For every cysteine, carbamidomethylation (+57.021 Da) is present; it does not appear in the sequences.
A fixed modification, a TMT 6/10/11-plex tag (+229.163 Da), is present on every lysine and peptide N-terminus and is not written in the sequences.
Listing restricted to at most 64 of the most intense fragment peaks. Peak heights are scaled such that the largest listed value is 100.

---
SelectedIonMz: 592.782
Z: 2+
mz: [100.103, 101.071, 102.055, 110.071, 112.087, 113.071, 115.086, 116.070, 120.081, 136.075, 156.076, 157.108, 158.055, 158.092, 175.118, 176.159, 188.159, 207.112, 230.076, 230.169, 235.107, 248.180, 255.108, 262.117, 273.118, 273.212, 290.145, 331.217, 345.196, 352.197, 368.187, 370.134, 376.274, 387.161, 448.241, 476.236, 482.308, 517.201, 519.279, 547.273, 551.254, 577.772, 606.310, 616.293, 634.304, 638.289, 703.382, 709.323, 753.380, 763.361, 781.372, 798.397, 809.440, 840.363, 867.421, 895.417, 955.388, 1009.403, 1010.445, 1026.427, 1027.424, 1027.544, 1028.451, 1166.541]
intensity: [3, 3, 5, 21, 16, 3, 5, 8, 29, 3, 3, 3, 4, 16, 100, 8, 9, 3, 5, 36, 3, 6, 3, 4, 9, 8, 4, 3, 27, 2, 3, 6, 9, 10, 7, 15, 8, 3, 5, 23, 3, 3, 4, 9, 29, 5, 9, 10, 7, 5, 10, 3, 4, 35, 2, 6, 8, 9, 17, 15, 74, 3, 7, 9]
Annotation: 175.118 y1, 230.169 cleaved tag, 840.363 y7, 634.304 b4, 120.081 Imm-F, 345.196 b1, 547.273 b3, 1010.445 b7, 112.087 Imm-R-NH3, 158.092 y1-NH3, 476.236 b2, 781.372 b5, 387.161 y3-NH3, 709.323 y6, 616.293 b4-H2O, 273.118 y2-NH3, 753.380 a5, 448.241 a2, 895.417 b6, 763.361 b5-H2O, 519.279 a3, 638.289 y5, 230.076 int. ND, 606.310 a4, 262.117 int. FN, 290.145 y2, 157.108 y1-H2O, 207.112 int. SF-CO, 551.254 y4, 235.107 int. SF, 867.421 a6
Top candidate: DMASFNDR
Probability: 0.99
Not ruled out: none
Explained intensity: 63%; Neutral mass: 1183.549 Da

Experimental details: The sample material stems from Nematostella vectensis. Recorded for this sample: material: decellularized mesoglea (extracellular matrix). The proteins were cleaved with trypsin. MS/MS acquired on Q Exactive.